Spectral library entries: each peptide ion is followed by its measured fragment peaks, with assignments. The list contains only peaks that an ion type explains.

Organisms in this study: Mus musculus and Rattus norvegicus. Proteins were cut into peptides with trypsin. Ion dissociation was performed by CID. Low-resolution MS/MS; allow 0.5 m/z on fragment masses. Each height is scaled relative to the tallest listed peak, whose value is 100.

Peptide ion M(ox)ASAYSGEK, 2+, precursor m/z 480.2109
"191.0","12" "a2"
"219.1","30" "b2"
"306.1","6" "b3"
"333.2","8" "y3"
"420.3","24" "y4"
"583.3","32" "y5"
"654.4","48" "y6"
"741.4","100" "y7"
"812.3","12" "y8"
Estimated confidence: 99%

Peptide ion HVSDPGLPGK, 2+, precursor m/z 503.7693
"204.2","2" "y2"
"209.1","12" "a2"
"237.1","19" "b2"
"283.2","3" "y3-H2O"
"301.2","30" "y3"
"421.2","6" "b4-H2O"
"439.2","69" "b4"
"440.3","3" "b4 13C"
"471.3","3" "y5"
"550.4","5" "y6-H2O"
"568.4","100" "y6"
"569.3","2" "y6 13C"
"678.3","3" "a7"
"688.4","4" "b7-H2O"
"770.4","33" "y8"
"869.5","7" "y9"
Estimated confidence: 99%